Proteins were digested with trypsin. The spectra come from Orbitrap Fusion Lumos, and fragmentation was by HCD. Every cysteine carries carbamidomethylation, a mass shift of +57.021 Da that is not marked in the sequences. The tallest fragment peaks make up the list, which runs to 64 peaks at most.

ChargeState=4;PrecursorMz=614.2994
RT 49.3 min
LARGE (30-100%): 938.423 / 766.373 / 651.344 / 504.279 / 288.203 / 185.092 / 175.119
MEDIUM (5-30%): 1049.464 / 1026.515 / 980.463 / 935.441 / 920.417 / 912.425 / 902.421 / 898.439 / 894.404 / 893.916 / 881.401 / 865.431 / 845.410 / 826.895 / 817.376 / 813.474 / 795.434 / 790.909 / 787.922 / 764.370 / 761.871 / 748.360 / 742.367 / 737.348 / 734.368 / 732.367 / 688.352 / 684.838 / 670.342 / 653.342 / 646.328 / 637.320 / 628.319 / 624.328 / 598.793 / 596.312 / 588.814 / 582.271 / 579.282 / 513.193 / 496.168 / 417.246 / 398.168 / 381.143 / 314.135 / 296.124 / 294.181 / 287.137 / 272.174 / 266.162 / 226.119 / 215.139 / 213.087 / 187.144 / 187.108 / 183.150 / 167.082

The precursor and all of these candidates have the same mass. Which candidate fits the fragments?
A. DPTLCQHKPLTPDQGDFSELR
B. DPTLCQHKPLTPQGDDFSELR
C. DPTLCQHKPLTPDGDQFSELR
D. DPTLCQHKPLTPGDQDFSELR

Choice B (DPTLCQHKPLTPQGDDFSELR). Compare the matched b and y ions: 12 for A, 14 for B, 11 for C and 12 for D.

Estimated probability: 0.99
Ion assignments:
- y1, 175.119
- a2, 185.092
- int. TL-CO, 187.144
- b2, 213.087
- int. TL, 215.139
- int. PQ, 226.119
- int. HK, 266.162
- y2, 288.203
- b3-H2O, 296.124
- b3, 314.135
- int. PQGD, 398.168
- y3, 417.246
- y4, 504.279
- int. PQGDD, 513.193
- y10++, 582.271
- b11-H2O++, 637.320
- b11++, 646.328
- y5, 651.344
- y6-H2O, 748.360
- y6, 766.373
- y7, 881.401
- b16-NH3++, 893.916
- b16++, 902.421
- y8-H2O, 920.417
- y8, 938.423
- b8, 980.463
- y9-NH3, 1049.464